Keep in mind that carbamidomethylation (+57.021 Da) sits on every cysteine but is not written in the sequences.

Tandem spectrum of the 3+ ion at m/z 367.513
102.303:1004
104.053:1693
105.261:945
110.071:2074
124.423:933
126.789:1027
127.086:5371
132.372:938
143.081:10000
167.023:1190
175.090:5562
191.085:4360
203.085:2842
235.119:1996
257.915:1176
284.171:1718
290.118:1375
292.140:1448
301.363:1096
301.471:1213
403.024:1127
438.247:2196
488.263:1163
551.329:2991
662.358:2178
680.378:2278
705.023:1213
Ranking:
1. SMAMELGPHK (0.99)
Molecular formula: C46H77N13O14S2
Calculated mass: 1099.5154 Da
Intensity explained: 37%
Precursor neutral mass: 1099.517 Da
Matched peaks: 104.053 M immonium; 110.071 H immonium; 191.085 a2; 284.171 y2; 290.118 b3; 292.140 int GPH; 438.247 y4; 551.329 y5; 662.358 y6-H2O; 680.378 y6

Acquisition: The sample is from Sus scrofa domesticus. The digestion used trypsin. The peptide ions were fragmented by HCD; the mass spectrometer was Q Exactive HF.